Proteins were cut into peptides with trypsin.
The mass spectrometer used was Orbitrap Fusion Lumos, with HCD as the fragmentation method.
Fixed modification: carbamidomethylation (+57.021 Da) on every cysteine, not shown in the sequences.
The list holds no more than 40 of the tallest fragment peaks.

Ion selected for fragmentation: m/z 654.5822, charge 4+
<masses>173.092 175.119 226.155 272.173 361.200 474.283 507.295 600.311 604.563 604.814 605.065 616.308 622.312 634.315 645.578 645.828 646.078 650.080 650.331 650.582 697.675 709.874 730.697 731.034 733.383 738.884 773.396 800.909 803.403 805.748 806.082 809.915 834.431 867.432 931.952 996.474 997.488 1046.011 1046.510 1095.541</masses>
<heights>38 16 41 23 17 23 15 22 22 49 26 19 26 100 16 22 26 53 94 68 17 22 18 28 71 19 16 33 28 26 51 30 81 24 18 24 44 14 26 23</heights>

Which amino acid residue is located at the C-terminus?
Arginine, R.

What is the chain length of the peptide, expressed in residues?
Length: 21 residues.

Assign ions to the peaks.
y1 = 175.12, y2 = 361.20, y3 = 474.28, y4 = 634.32, y5 = 733.38, y6 = 834.43, y7 = 997.49, y11^2+ = 738.88, y12^2+ = 803.40, y13^2+ = 867.43, y14^2+ = 931.95, y15^2+ = 996.47, y16^2+ = 1046.01, y16^3+ = 697.68, y17^2+ = 1095.54, y17^3+ = 730.70, y18^3+ = 773.40, y19^3+ = 805.75, y19^4+ = 604.56, b14^2+ = 809.92, y4-H2O = 616.31, b5-H2O = 507.30, b14-H2O^2+ = 800.91, a2 = 173.09, p-H2O^4+ = 650.08, p-NH3^4+ = 650.33, PK internal = 226.16, y19^4+ isotope = 604.81, y19^4+ 2nd isotope = 605.07, p-NH3^4+ isotope = 650.58, y17^3+ isotope = 731.03, y19^3+ isotope = 806.08, y16^2+ isotope = 1046.51

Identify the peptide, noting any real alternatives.
#1 EAPKVVEEQESRVHYTVCIWR: confident, 99%